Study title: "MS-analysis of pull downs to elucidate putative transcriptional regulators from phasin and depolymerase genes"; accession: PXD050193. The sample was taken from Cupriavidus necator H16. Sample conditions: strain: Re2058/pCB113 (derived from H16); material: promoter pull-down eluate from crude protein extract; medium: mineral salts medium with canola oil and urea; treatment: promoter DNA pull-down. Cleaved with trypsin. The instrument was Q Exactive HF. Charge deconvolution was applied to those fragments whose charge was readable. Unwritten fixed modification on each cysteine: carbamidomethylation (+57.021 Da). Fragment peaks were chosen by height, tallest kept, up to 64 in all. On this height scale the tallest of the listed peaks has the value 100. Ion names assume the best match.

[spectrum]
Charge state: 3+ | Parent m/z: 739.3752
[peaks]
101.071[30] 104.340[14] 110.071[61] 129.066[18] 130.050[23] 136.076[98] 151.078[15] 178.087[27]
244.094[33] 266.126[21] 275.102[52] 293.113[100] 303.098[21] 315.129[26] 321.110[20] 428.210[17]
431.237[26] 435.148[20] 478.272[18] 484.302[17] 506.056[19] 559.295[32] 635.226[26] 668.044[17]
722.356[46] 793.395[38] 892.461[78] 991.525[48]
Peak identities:
  293.113 a2
  136.076 imm Y
  892.461 y8
  110.071 imm H
  991.525 y9
  722.356 y6
  793.395 y7
  244.094 internal NE
  559.295 y5
  101.071 imm Q
  431.237 y4
  635.226 b5
  315.129 internal NEA
  130.050 a1
  266.126 internal HQ
  303.098 b2-H2O
  435.148 b3
  321.110 b2
  478.272 internal LVHQ
  428.210 internal NEAL
Possible peptides:
1. (ac)-DYNEALVHQIVVAYQANAR | 0.85
2. another sequence or form | 0.15
Chemical formula: C98H150N28O31
Theoretical neutral mass: 2215.1022 Da
Error: +0.7 ppm
Measured neutral mass: 2215.104 Da
Stretches of unproven order: D1-Y2, E4-A5, L6-I10, A16-R19